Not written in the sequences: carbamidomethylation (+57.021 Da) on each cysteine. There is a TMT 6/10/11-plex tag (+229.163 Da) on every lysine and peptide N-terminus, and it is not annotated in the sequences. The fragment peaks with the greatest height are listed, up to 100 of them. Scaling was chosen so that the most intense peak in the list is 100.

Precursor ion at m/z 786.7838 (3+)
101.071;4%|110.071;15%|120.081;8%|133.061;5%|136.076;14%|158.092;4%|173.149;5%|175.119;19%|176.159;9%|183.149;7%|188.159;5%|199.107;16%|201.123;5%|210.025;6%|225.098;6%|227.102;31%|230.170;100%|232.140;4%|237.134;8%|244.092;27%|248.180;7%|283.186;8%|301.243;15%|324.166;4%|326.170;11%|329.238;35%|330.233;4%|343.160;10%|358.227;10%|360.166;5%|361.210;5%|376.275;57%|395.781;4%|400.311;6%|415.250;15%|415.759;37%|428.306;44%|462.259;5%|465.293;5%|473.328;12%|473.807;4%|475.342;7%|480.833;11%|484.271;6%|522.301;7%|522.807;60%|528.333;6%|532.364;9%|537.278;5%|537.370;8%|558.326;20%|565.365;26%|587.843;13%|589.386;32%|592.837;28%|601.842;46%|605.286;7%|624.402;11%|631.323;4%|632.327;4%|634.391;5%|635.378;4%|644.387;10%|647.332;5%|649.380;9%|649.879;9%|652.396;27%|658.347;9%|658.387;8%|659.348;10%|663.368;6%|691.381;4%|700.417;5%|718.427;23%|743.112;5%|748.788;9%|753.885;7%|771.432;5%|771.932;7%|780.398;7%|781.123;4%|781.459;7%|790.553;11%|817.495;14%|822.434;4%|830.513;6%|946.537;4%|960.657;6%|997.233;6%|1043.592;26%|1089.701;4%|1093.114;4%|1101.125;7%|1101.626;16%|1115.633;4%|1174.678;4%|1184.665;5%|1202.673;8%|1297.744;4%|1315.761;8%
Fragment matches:
mz,ion
376.28,y1 +K
475.34,y2 +V
532.36,y3 +G
589.39,y4 +G
718.43,y5 +E
817.50,y6 +V
946.54,y7 +E
1043.59,y8 +P
522.30,y8(2+)
822.43,y14(2+)
830.51,b4
415.76,b4(2+)
465.29,b5(2+) +V
522.81,b6(2+) +D
1115.63,b7 +A
558.33,b7(2+)
1202.67,b8 +S
601.84,b8(2+)
1315.76,b9 +L
658.39,b9(2+)
771.43,b11(2+) +PE
700.42,y5-H2O
1184.67,b8-H2O
592.84,b8-H2O(2+)
1297.74,b9-H2O
649.38,b9-H2O(2+)
1174.68,a8
244.09,internal EGG
326.17,internal PEV
343.16,internal VEGG
230.17,tag ion
649.88,b9-H2O(2+) 13C
771.93,b11(2+) 13C
Proposed sequence: GKADVDASLPEVEGGVK
Certainty: high
PTMs: only the fixed ones | Elemental formula: C95[13C]12H179N22[15N]3O33 | Theoretical neutral mass: 2357.3411 Da | Matched intensity: 49% | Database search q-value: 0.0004 | From protein: AHNAK nucleoprotein (Ahnak, E9Q616) | Observed mass: 2357.330 Da | Residues whose order the peaks leave open: G1-A3

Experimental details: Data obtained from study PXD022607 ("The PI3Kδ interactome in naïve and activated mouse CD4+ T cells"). organism=Mus musculus. Sample conditions: material: CD4+ T cell blasts; extract: streptavidin affinity purification; mixed: p110δ-AviTag vs control pull-down, unstimulated vs TCR-stimulated. Digested with trypsin. Acquisition details: instrument Q Exactive Plus, fragmentation HCD.